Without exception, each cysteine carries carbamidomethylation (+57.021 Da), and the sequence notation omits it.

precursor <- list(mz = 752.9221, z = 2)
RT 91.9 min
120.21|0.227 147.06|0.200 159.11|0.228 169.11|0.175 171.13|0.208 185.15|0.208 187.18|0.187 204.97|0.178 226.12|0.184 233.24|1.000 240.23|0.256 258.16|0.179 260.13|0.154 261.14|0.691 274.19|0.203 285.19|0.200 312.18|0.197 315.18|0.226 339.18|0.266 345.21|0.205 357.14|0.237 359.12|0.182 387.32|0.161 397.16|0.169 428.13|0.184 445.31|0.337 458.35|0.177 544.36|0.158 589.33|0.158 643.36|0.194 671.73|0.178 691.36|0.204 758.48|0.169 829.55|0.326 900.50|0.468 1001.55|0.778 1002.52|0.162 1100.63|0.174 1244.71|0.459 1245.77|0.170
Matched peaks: 233.24 a2, 1001.55 y10, 261.14 b2, 900.50 y9, 1244.71 y13, 445.31 y4, 829.55 y8, 120.21 imm F, 147.06 y1, 643.36 y6, 1100.63 y11, 1245.77 y13 isotope, 758.48 y7, 1002.52 y10 isotope, 387.32 b4-H2O, 544.36 y5, 260.13 y2
Top hit: LFGSVTAADVVNAIK
Confidence: confident, 99%
Modifications: none
Calculated mass: 1503.8297 Da
Error: -0.0 ppm
Cleavages seen: 11 of 14
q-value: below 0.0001
Protein match: Large ribosomal subunit protein bL9 (rplI, A0R7F6)
Species: Mycolicibacterium smegmatis
Stretches of unproven order: L1-F2, G3-S4, N12-A13

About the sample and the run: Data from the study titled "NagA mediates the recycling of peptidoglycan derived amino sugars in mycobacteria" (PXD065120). The biological material was derived from Mycolicibacterium smegmatis. Experimental condition: material: whole cells; medium: Middlebrook 7H9; time: mid-exponential phase (OD600 0.8); genotype: wild type. enzyme=trypsin. The mass spectrometer was Orbitrap Fusion. Expect fragment mass errors of up to 0.5 m/z.